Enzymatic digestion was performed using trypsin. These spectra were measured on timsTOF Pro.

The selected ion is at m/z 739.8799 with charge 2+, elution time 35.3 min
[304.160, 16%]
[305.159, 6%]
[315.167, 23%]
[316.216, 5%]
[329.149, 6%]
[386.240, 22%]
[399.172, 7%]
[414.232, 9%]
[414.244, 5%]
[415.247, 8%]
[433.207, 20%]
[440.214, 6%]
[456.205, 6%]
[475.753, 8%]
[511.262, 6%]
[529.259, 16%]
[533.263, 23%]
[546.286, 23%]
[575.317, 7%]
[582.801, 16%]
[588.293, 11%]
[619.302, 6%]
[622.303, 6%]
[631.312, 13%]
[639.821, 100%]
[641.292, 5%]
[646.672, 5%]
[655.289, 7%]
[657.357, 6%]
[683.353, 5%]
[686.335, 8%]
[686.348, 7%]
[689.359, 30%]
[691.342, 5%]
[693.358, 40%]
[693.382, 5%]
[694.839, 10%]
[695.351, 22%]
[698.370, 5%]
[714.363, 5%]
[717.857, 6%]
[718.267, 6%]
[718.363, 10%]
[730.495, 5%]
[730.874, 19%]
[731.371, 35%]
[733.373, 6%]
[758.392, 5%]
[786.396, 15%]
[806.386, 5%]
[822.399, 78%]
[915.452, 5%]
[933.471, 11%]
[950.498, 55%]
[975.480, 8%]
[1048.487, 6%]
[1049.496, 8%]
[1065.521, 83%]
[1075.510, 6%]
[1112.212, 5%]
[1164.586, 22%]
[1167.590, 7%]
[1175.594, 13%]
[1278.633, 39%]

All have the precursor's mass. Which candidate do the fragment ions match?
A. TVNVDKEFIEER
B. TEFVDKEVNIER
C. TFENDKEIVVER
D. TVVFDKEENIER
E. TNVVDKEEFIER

TVNVDKEFIEER, labeled A. Matched b and y ion counts: 22 for A, 4 for B, 4 for C, 6 for D and 18 for E.

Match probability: 99%
Peak annotations:
y2	304.16
b3	315.17
a4	386.24
b4	414.23
y3	433.21
y7^2	475.75
b5	529.26
y8^2	533.26
y4	546.29
y9^2	582.80
b10^2	588.29
y10-NH3^2	631.31
y10^2	639.82
b6	657.36
y11^2	689.36
y5	693.36
precursor-H2O^2	730.87
precursor-NH3^2	731.37
b7	786.40
y6	822.40
b8-H2O	915.45
b8	933.47
y7	950.50
y8-NH3	1048.49
y8-NH3+i	1049.50
y8	1065.52
y9	1164.59
b10	1175.59
y10	1278.63